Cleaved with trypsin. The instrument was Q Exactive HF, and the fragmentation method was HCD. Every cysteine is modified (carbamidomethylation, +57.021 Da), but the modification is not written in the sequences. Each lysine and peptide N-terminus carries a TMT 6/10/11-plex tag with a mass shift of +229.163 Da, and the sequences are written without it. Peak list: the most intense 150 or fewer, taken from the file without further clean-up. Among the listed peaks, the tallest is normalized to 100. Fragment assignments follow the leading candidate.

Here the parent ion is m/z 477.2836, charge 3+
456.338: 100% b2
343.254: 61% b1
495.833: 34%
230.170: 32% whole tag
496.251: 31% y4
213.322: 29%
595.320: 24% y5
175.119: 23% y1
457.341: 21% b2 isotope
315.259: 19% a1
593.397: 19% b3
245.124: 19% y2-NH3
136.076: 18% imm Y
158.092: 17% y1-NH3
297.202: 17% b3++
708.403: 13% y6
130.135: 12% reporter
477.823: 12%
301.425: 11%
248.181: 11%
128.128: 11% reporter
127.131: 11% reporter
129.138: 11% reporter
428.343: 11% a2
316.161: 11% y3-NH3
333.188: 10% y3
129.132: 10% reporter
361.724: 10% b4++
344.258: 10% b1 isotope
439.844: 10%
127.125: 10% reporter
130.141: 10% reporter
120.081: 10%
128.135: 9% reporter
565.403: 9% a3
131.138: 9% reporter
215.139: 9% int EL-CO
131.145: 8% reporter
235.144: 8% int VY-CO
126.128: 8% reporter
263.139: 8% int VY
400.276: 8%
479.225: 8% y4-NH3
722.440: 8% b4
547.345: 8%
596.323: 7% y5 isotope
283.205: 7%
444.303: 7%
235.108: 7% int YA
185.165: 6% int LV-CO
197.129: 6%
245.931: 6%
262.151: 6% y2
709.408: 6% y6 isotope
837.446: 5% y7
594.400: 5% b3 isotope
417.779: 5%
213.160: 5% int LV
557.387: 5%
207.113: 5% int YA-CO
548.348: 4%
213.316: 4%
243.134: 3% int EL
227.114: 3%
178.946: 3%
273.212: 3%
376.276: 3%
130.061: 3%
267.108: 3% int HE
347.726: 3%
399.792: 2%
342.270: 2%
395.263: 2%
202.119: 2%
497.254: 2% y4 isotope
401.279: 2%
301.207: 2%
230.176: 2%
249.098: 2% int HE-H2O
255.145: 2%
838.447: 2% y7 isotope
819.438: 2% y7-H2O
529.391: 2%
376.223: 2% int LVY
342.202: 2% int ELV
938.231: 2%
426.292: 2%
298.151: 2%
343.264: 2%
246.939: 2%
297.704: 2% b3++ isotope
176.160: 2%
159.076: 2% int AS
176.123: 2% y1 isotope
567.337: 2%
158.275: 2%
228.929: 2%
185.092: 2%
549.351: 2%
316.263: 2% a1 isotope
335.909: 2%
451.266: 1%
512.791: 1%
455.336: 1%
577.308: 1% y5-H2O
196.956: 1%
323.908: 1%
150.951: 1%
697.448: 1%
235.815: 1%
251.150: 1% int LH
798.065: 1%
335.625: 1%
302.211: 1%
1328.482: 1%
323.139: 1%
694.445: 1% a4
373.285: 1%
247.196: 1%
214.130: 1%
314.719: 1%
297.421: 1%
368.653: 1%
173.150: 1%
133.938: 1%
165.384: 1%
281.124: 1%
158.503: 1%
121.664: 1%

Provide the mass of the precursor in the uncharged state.
1428.829 Da [(m/z − 1.00728) × 3].

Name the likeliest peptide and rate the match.
LLHELVYASR (99%)

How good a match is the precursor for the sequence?
The m/z calculates to 477.2837, so the error is -0.2 ppm.

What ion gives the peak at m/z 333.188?
The peak at m/z 333.188 comes from y3, that is, the last 3 residues (ASR), charge 1+.